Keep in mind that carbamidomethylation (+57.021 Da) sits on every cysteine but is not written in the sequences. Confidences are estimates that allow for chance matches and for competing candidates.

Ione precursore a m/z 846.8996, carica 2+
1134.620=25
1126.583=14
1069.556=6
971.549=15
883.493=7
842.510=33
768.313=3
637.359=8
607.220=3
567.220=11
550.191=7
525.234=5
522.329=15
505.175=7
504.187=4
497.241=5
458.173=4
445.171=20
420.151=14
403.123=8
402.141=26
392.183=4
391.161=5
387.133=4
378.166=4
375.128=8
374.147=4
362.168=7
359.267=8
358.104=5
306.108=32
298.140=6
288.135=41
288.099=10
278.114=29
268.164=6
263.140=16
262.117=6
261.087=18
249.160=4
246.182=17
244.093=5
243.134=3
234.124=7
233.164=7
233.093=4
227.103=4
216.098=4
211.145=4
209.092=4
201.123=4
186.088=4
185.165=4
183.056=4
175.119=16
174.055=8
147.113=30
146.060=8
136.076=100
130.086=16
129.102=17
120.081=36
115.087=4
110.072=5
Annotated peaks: Imm-Y (136.076) | Imm-F (120.081) | b_2 (306.108) | y_1 (147.113) | a_2 (278.114) | b_3-H2O (402.141) | y_2 (246.182) | y_1-H2O (129.102) | y_1-NH3 (130.086) | y_4 (522.329) | b_3 (420.151) | y_10 (1126.583) | b_4 (567.220) | b_2-H2O (288.099) | b_3-NH3 (403.123) | y_5 (637.359) | y_3 (359.267) | y_7 (883.493) | b_4-NH3 (550.191) | internal NF-CO (234.124) | internal NF (262.117) | y_9 (1069.556) | internal FGGE (391.161) | internal GGE (244.093) | internal FVDY (525.234) | internal VDY (378.166) | internal DYI (392.183) | b_5-NH3 (607.220)
Peptide call: [Formyl]-NYNFGGEFVDYIVK 50%
Observed mass: 1691.785 Da

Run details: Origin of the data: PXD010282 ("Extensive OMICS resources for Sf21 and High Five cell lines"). The study's record names Spodoptera frugiperda and Trichoplusia ni. Sample details: strain: Sf21; material: cells; extract: tryptic peptides, high pH reversed-phase prefractionated; method: MaxQuant Andromeda peak list, HCD FTMS. For digestion, trypsin was used. Fragment m/z values are singly charged equivalents where a charge could be assigned, and as recorded otherwise.